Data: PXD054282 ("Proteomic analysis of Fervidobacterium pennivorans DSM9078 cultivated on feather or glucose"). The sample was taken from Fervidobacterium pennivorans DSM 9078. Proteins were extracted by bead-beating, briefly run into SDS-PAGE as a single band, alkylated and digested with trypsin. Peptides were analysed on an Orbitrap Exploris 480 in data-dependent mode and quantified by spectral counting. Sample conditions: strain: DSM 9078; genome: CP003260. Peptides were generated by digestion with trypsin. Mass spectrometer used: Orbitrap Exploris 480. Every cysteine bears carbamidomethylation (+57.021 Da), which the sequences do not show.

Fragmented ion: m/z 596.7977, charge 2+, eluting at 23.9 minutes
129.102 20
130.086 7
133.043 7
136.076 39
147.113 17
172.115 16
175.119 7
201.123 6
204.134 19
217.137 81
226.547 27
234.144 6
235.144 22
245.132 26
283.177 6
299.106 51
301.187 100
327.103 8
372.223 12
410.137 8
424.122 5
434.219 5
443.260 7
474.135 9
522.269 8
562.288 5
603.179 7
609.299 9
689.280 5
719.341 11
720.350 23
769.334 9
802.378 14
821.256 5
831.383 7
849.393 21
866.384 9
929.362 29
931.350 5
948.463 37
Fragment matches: 147.113 is y1 +K, 234.144 is y2 +S, 434.219 is y4 +EA, 562.288 is y5 +Q, 720.350 is y7 +GT, 849.393 is y8 +E, 948.463 is y9 +V, 245.132 is b2 +MI, 129.102 is y1-H2O, 130.086 is y1-NH3, 831.383 is y8-H2O, 522.269 is y10-H2O 2+, 217.137 is a2
Proposed sequence: MIVEGTQEASK - secure
Modified residues: none | Chemical formula: C49H85N13O19S | Calculated monoisotopic mass: 1191.5805 Da | From protein: Diguanylate cyclase (GGDEF) domain-containing protein (Ferpe_1152, H9UCK9) | Stretches of unproven order: M1-I2, G5-T6, E8-A9